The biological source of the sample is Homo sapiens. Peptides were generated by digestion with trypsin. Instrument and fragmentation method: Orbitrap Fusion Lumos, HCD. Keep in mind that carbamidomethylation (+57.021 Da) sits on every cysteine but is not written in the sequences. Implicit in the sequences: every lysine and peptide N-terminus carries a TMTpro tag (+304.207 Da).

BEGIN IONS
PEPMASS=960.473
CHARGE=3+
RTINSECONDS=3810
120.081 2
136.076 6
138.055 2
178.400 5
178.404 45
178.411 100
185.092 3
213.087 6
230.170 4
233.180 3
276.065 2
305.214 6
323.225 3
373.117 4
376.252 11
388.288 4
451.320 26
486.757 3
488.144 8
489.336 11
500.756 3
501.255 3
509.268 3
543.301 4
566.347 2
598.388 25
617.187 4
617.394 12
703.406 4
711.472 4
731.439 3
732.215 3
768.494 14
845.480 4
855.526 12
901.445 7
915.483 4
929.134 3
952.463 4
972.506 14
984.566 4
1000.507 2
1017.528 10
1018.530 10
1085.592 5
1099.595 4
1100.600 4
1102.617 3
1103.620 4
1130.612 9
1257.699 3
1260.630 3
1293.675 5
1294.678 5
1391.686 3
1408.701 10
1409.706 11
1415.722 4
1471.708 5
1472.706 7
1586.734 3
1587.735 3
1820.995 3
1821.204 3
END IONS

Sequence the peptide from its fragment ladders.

The precursor m/z of 960.473 at charge 3+ translates to a neutral mass of 2878.397 Da.

We read the y series from the C-terminus, starting from water plus a proton (19.018):
y1 451.320: +432.302 = K(+304.21)
y2 598.388: +147.068 = F
y3 711.472: +113.084 = L/I
y4 768.494: +57.022 = G
y5 855.526: +87.032 = S
y6 984.566: +129.040 = E
y7 1099.595: +115.029 = D
y? 1471.708: +372.113 = a gap that this step does not resolve
y? 1586.734: +115.026 = D
Step from the final y ion to the whole peptide (MH+): 1292.67 = a gap that this step does not resolve

b ladder, read from the N-terminal end, beginning with a proton (1.007):
b1 376.252: +375.245 = A with the terminal +304.21
b2 489.336: +113.084 = L/I
b3 617.394: +128.058 = Q
b4 731.439: +114.045 = N
b5 845.480: +114.041 = N
b7 1017.528: +172.048 = maybe D + G; order not shown
b8 1130.612: +113.084 = L/I
b9 1293.675: +163.063 = Y
b10 1408.701: +115.026 = D

These steps get as far as ALQNN(172.048 Da)LYD(372.113 Da)DESGLFK, leaving the gaps open. Read L as L or I.

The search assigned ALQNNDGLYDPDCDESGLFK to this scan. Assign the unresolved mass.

DG weighs 172.048, for the gap of 172.048.
PDC(cam) weighs 372.110, for the gap of 372.113.
The peptide's calculated mass is 2878.394 Da.

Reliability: secure, 99%
Fragment ions: y1 at 451.320 | y2 at 598.388 | y4 at 768.494 | b3 at 617.394 | y5 at 855.526 | b2 at 489.336 | b1 at 376.252 | b10+i at 1409.706 | b10 at 1408.701 | b7+i at 1018.530 | b7 at 1017.528 | b8 at 1130.612 | internal DPDC at 488.144 | y10+i at 1472.706 | imm. Y at 136.076 | intact tag at 305.214 | b9+i at 1294.678 | b9 at 1293.675 | y10 at 1471.708 | internal PDC at 373.117 | y7+i at 1100.600 | a8+i at 1103.620 | y7 at 1099.595 | y3 at 711.472 | internal PDCDE at 617.187 | y6 at 984.566 | b5 at 845.480 | b4 at 731.439 | a8 at 1102.617 | b10-NH3 at 1391.686 | y11+i at 1587.735 | y11 at 1586.734 | imm. F at 120.081 | b7-NH3 at 1000.507